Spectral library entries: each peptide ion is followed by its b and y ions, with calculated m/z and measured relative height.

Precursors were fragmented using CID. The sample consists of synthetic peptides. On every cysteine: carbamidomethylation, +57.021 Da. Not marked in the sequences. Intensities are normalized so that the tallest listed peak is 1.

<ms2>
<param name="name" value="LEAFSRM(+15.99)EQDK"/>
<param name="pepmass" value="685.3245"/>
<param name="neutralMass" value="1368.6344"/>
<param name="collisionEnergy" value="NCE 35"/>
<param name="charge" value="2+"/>
<mz_values>243.134 262.140 314.171 390.198 455.208 461.239 490.729 519.241 528.743 548.271 564.261 612.272 666.276 704.373 822.377 851.408 909.409 980.451 1056.478 1108.509 1127.515 1223.536</mz_values>
<intensity_values>0.19 0.17 0.19 0.15 0.10 0.05 0.03 0.08 0.25 0.03 1.00 0.07 0.06 0.11 0.08 0.07 0.44 0.40 0.11 0.35 0.61 0.54</intensity_values>
<annotation>"b2" "y2" "b3" "y3" "y7 2+" "b4" "b8 2+" "y4" "y8 2+" "b5" "y9 2+" "b10 2+" "y5" "b6" "y6" "b7" "y7" "b8" "y8" "b9" "y9" "b10"</annotation>
</ms2>

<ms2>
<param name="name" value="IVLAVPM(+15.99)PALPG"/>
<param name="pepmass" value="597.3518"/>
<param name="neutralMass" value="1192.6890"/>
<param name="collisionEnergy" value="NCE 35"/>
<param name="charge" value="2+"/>
<mz_values>173.092 213.160 286.176 326.244 357.213 397.281 454.266 496.349 698.354 740.438 797.423 837.490 868.460 908.527 981.544 1021.611 1080.612 1118.664</mz_values>
<intensity_values>0.11 0.01 0.03 0.01 0.01 0.06 0.08 0.42 0.62 0.05 0.04 0.01 0.02 0.07 0.01 1.00 0.01 0.01</intensity_values>
<annotation>"y2" "b2" "y3" "b3" "y4" "b4" "y5" "b5" "y7" "b7" "y8" "b8" "y9" "b9" "y10" "b10" "y11" "b11"</annotation>
</ms2>

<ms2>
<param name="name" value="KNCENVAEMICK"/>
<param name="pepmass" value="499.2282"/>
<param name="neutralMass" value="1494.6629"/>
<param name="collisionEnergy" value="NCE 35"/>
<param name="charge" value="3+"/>
<mz_values>147.113 154.075 202.092 243.145 276.138 307.143 323.634 340.659 373.169 376.177 403.176 408.687 420.228 425.712 473.208 532.218 538.729 547.254 551.268 595.271 627.270 646.261 675.286 680.311 684.291 745.330 751.348 816.367 850.416 945.409 964.459 1076.450</mz_values>
<intensity_values>0.04 0.01 0.01 0.03 0.07 0.10 0.20 0.08 0.81 0.54 0.05 0.75 0.37 0.11 0.52 0.03 0.28 0.02 0.39 0.11 0.04 0.29 0.32 1.00 0.06 0.45 0.71 0.17 0.03 0.08 0.01 0.01</intensity_values>
<annotation>"y1" "y2 2+" "b3 2+" "b2" "y4 2+" "y2" "b5 2+" "y5 2+" "b6 2+" "y6 2+" "b3" "b7 2+" "y3" "y7 2+" "b8 2+" "b4" "b9 2+" "y9 2+" "y4" "b10 2+" "y10 2+" "b5" "b11 2+" "y5" "y11 2+" "b6" "y6" "b7" "y7" "b8" "y8" "b9"</annotation>
</ms2>

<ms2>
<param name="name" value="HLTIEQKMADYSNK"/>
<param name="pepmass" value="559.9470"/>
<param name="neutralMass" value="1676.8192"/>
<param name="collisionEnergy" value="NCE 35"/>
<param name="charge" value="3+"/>
<mz_values>233.145 251.150 256.129 261.156 348.188 349.161 352.198 414.681 425.743 465.282 478.729 491.263 511.251 526.781 542.758 584.295 594.325 607.280 626.278 663.822 665.827 697.315 709.343 714.345 722.383 766.364 770.887 828.356 850.478 956.451 981.519 1052.556 1084.509 1167.583 1213.552 1330.646</mz_values>
<intensity_values>0.01 0.28 0.01 0.03 0.04 0.01 0.04 0.06 0.02 0.08 0.10 0.15 0.52 0.11 0.34 0.43 0.34 0.04 0.18 0.08 0.04 0.40 0.04 1.00 0.25 0.14 0.39 0.41 0.12 0.06 0.01 0.01 0.01 0.01 0.01 0.01</intensity_values>
<annotation>"b4 2+" "b2" "y4 2+" "y2" "y3" "y6 2+" "b3" "y7 2+" "b7 2+" "b4" "y8 2+" "b8 2+" "y4" "b9 2+" "y9 2+" "b10 2+" "b5" "y10 2+" "y5" "y11 2+" "b11 2+" "y6" "b12 2+" "y12 2+" "b6" "b13 2+" "y13 2+" "y7" "b7" "y8" "b8" "b9" "y9" "b10" "y10" "b11"</annotation>
</ms2>

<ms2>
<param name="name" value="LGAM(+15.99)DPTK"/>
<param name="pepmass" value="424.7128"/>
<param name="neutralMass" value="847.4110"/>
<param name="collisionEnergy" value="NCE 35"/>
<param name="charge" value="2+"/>
<mz_values>147.113 171.113 230.624 242.150 248.160 304.141 339.660 345.213 368.171 389.185 460.240 504.212 601.265 607.276 678.313 702.313 735.334</mz_values>
<intensity_values>0.04 0.14 0.01 0.03 0.01 0.01 0.10 1.00 0.03 0.08 0.09 0.93 0.01 0.12 0.40 0.07 0.66</intensity_values>
<annotation>"y1" "b2" "y4 2+" "b3" "y2" "y5 2+" "y6 2+" "y3" "y7 2+" "b4" "y4" "b5" "b6" "y5" "y6" "b7" "y7"</annotation>
</ms2>

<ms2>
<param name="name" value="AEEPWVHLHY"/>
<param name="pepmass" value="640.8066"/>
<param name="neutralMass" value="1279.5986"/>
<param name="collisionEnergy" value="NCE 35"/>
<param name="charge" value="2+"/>
<mz_values>182.081 201.087 319.140 330.130 334.679 425.198 427.182 427.719 432.224 476.245 481.740 540.767 550.270 569.283 605.288 613.262 668.352 712.330 849.389 854.431 951.484 962.473 1080.526 1099.532 1209.569</mz_values>
<intensity_values>0.01 0.16 0.17 0.12 0.01 0.01 0.12 0.12 0.09 0.80 0.01 0.22 0.48 0.42 0.06 0.12 0.20 0.17 0.08 0.11 1.00 0.09 0.08 0.03 0.01</intensity_values>
<annotation>"y1" "b2" "y2" "b3" "y5 2+" "b7 2+" "b4" "y6 2+" "y3" "y7 2+" "b8 2+" "y8 2+" "b9 2+" "y4" "y9 2+" "b5" "y5" "b6" "b7" "y6" "y7" "b8" "y8" "b9" "y9"</annotation>
</ms2>

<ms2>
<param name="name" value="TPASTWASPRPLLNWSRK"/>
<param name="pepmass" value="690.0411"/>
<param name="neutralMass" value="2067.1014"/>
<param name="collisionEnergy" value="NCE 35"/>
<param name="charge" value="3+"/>
<mz_values>199.108 270.145 303.214 345.688 357.177 390.246 402.230 458.225 507.298 528.267 576.325 576.793 585.349 633.875 644.304 689.878 712.910 715.341 746.899 803.452 805.949 839.939 883.455 899.989 916.536 935.508 961.505 984.034 1013.589 1055.527 1169.690 1265.664 1266.743</mz_values>
<intensity_values>0.03 0.07 0.02 0.02 0.05 0.04 0.03 0.06 0.03 0.11 0.17 0.03 0.12 0.36 0.18 0.01 0.83 0.08 0.07 0.10 1.00 0.16 0.08 0.63 0.08 0.61 0.19 0.09 0.04 0.04 0.02 0.01 0.01</intensity_values>
<annotation>"b2" "b3" "y2" "y5 2+" "b4" "y3" "y6 2+" "b5" "y8 2+" "b10 2+" "y4" "b11 2+" "y9 2+" "y10 2+" "b6" "b13 2+" "y12 2+" "b7" "b14 2+" "y6" "y13 2+" "b15 2+" "b16 2+" "y15 2+" "y7" "y16 2+" "b17 2+" "y17 2+" "y8" "b10" "y9" "b12" "y10"</annotation>
</ms2>

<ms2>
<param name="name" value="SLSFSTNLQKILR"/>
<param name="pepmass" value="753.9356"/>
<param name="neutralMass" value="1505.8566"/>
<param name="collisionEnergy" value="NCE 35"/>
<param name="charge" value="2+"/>
<mz_values>288.155 288.203 401.287 435.224 442.787 493.311 522.256 529.382 536.827 610.338 610.362 623.304 653.878 657.441 710.420 737.346 770.525 850.430 884.568 978.489 985.615 1072.647 1106.584 1219.668 1219.716 1306.748 1332.752</mz_values>
<intensity_values>0.12 0.12 0.15 0.02 0.02 0.06 0.01 0.19 0.19 0.31 0.31 0.02 1.00 0.25 0.10 0.10 0.15 0.05 0.27 0.02 0.31 0.43 0.02 0.17 0.17 0.12 0.08</intensity_values>
<annotation>"b3" "y2" "y3" "b4" "y7 2+" "y8 2+" "b5" "y4" "y9 2+" "b11 2+" "y10 2+" "b6" "y11 2+" "y5" "y12 2+" "b7" "y6" "b8" "y7" "b9" "y8" "y9" "b10" "b11" "y10" "y11" "b12"</annotation>
</ms2>

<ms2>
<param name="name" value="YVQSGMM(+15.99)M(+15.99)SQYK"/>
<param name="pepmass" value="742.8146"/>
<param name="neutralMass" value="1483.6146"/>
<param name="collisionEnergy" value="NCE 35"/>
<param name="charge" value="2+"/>
<mz_values>263.139 310.176 391.198 410.172 438.235 475.693 478.230 504.203 525.267 535.251 547.719 611.749 661.283 666.292 672.302 813.327 819.338 950.378 960.362 1007.399 1047.394 1094.432 1175.453 1222.490 1321.558 1338.516</mz_values>
<intensity_values>0.09 0.11 0.15 0.01 0.03 0.01 0.06 0.02 0.20 0.03 0.01 1.00 0.08 0.06 0.14 0.04 0.12 0.14 0.09 0.39 0.03 0.75 0.11 0.18 0.02 0.10</intensity_values>
<annotation>"b2" "y2" "b3" "y6 2+" "y3" "y7 2+" "b4" "y8 2+" "y4" "b5" "y9 2+" "y10 2+" "y11 2+" "b6" "y5" "b7" "y6" "y7" "b8" "y8" "b9" "y9" "b10" "y10" "y11" "b11"</annotation>
</ms2>

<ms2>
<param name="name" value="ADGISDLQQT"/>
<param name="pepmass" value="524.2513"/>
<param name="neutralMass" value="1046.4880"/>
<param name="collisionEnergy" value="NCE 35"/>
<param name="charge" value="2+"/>
<mz_values>187.071 244.093 248.124 357.177 376.183 444.209 489.267 559.236 604.294 672.320 691.326 800.378 804.410 861.431 928.437 976.458</mz_values>
<intensity_values>0.05 0.03 0.36 0.34 0.29 0.26 0.35 0.32 0.19 0.45 0.42 1.00 0.03 0.03 0.50 0.01</intensity_values>
<annotation>"b2" "b3" "y2" "b4" "y3" "b5" "y4" "b6" "y5" "b7" "y6" "b8" "y7" "y8" "b9" "y9"</annotation>
</ms2>

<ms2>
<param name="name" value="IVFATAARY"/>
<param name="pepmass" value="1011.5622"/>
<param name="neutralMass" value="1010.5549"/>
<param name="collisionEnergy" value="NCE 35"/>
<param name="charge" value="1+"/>
<mz_values>338.182 360.228 409.219 431.265 480.257 532.313 581.304 603.350 652.341 674.387 799.410 830.488 898.478</mz_values>
<intensity_values>0.02 0.03 0.06 0.03 0.03 0.03 0.03 0.13 0.03 0.05 0.03 1.00 0.02</intensity_values>
<annotation>"y2" "b3" "y3" "b4" "y4" "b5" "y5" "b6" "y6" "b7" "y7" "b8" "y8"</annotation>
</ms2>

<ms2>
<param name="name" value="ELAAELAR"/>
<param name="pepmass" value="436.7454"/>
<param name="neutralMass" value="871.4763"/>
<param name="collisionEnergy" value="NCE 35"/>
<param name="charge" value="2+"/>
<mz_values>175.119 243.134 246.156 280.164 314.171 315.682 359.240 372.224 385.208 488.283 514.251 559.320 627.335 630.357 698.372 743.441</mz_values>
<intensity_values>0.16 0.11 0.61 0.01 0.07 0.28 0.92 0.01 0.03 1.00 0.02 0.35 0.02 0.38 0.01 0.01</intensity_values>
<annotation>"y1" "b2" "y2" "y5 2+" "b3" "y6 2+" "y3" "y7 2+" "b4" "y4" "b5" "y5" "b6" "y6" "b7" "y7"</annotation>
</ms2>

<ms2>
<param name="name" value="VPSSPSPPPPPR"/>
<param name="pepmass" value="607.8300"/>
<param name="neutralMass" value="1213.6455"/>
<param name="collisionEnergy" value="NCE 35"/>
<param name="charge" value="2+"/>
<mz_values>175.119 197.128 272.172 284.160 330.695 369.224 371.193 374.211 422.737 466.253 466.277 468.245 509.769 555.277 558.296 563.330 652.330 660.383 747.415 749.383 844.468 846.436 931.500 943.488 1018.532 1040.541 1115.584</mz_values>
<intensity_values>0.01 0.03 0.06 0.03 0.29 0.09 0.16 0.02 0.11 0.24 0.24 0.02 0.01 0.22 0.78 0.15 0.01 0.56 0.12 0.05 1.00 0.06 0.12 0.02 0.27 0.02 0.02</intensity_values>
<annotation>"y1" "b2" "y2" "b3" "y6 2+" "y3" "b4" "y7 2+" "y8 2+" "y9 2+" "y4" "b5" "y10 2+" "b6" "y11 2+" "y5" "b7" "y6" "y7" "b8" "y8" "b9" "y9" "b10" "y10" "b11" "y11"</annotation>
</ms2>